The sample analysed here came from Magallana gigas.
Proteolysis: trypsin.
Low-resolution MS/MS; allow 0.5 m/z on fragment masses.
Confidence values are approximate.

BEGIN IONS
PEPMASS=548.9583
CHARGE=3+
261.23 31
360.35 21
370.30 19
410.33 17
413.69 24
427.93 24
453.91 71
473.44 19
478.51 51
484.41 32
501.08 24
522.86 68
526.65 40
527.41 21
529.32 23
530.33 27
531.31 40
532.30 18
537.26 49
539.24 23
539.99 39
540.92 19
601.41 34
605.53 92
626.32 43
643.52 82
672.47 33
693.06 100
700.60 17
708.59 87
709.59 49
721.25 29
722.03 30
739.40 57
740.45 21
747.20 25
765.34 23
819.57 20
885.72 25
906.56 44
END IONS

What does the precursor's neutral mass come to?
First m/z − 1.00728, then × 3: 1643.853 Da.

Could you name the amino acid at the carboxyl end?
It is lysine (K).

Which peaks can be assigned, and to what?
y2 +NK at 261.23; y3 +V at 360.35; y4 +L at 473.44; y5 +Q at 601.41; y6 +A at 672.47; y7 +F at 819.57; y7++ at 410.33; y8 +S at 906.56; y8++ at 453.91; b5 at 529.32; b6 +P at 626.32; b7 +I at 739.40; b7++ at 370.30; b8++ +S at 413.69; b10++ +FA at 522.86; b12++ +QL at 643.52; b13++ +V at 693.06; y13-H2O++ at 700.60; b9-H2O++ at 478.51; b7 M+1 at 740.45

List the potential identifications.
VQADDPISFAQLVNK
Match probability: 0.99

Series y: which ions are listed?
y2, y3, y4, y5, y6, y7 and y8.